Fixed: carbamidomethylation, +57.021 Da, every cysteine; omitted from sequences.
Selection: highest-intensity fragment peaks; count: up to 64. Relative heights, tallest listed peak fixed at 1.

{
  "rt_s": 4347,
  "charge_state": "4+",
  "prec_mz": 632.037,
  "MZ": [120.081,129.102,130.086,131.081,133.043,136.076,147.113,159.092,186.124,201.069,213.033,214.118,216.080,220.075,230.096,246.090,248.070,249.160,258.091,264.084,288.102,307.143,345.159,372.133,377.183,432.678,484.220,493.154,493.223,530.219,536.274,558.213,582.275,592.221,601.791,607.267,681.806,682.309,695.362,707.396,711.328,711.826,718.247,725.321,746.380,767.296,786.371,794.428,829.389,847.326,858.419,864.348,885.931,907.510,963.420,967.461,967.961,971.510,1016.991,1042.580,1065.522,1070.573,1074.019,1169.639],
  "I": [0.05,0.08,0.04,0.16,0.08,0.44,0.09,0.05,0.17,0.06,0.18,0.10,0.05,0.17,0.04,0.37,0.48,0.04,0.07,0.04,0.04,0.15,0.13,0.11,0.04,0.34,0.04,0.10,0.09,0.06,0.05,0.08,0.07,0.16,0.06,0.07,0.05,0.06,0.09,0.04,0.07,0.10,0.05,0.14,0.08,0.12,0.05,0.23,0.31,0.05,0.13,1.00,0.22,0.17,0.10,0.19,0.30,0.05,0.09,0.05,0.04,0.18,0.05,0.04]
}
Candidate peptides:
#1 SCMNVYISNSRHIVPCNWCK [99%]
Chemical formula: C106H165N33O31S4; Backbone bonds with an ion: 14 of 19; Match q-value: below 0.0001; Source protein: Zinc finger MYM-type protein 3 isoform X1 (LOC113499467, A0A7E5W553); Location: 927-946; Species: Trichoplusia ni; Observed mass: 2524.119 Da
Ions assigned: 147.113: y1+; 307.143: y2+; 493.223: y3+; 607.267: y4+; 767.296: y5+; 864.348: y6+; 432.678: y6++; 963.420: y7+; 829.389: y13++; 885.931: y14++; 967.461: y15++; 1016.991: y16++; 1074.019: y17++; 248.070: b2+; 493.154: b4+; 592.221: b5+; 725.321: b12++; 129.102: y1-H2O+; 130.086: y1-NH3+; 847.326: y6-NH3+; 220.075: a2+; 186.124: internal NV-CO; 214.118: internal NV; 230.096: internal PC-CO; 246.090: internal MN; 258.091: internal PC; 345.159: internal MNV; 372.133: internal PCN; 377.183: internal NVY; 558.213: internal PCNW; 718.247: internal PCNWC; 133.043: C(cam) immonium; 136.076: Y immonium; 159.092: W immonium; 967.961: y15++ iso1

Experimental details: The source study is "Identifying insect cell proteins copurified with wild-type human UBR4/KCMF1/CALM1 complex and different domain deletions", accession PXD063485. Source species: Trichoplusia ni. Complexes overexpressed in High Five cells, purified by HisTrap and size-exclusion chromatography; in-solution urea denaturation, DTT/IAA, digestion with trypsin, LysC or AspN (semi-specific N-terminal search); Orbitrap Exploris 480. Experimental condition: strain: High Five cells; material: purified recombinant human UBR4/KCMF1/CALM1 complex with copurified insect proteins; extract: HisTrap affinity and size-exclusion purification. Peptides were produced with trypsin as the protease. MS/MS on Orbitrap Exploris 480, fragmentation by HCD.